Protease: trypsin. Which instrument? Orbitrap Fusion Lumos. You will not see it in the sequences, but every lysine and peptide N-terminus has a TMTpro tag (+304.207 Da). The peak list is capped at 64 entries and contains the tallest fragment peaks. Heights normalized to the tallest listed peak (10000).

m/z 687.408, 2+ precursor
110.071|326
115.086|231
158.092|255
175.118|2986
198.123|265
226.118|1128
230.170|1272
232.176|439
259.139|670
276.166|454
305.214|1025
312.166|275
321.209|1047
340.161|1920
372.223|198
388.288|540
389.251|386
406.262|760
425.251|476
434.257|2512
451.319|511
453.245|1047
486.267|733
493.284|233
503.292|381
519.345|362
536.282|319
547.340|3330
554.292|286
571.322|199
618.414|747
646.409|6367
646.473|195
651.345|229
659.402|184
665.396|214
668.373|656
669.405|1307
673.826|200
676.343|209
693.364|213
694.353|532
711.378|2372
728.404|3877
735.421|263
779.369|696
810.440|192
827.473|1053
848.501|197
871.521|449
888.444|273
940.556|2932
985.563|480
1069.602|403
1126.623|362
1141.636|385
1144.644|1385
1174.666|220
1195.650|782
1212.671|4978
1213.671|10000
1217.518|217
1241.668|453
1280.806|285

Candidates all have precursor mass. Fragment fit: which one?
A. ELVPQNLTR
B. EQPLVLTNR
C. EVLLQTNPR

A, i.e. ELVPQNLTR. Matching b and y ions: 12 for A, 5 for B and 5 for C.

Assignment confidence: 99%
Identified fragments: 158.092: y(1)-17, 175.118: y(1), 198.123: internal PQ-28, 226.118: internal PQ, 259.139: y(2)-17, 276.166: y(2), 305.214: whole tag, 340.161: internal PQN, 372.223: y(3)-17, 389.251: y(3), 406.262: a(1), 434.257: b(1), 453.245: internal PQNL, 486.267: y(4)-17, 503.292: y(4), 519.345: a(2), 547.340: b(2), 554.292: internal PQNLT, 618.414: a(3), 646.409: b(3), 711.378: y(6)-17, 728.404: y(6), 810.440: y(7)-17, 827.473: y(7), 871.521: b(5), 940.556: y(8), 985.563: b(6)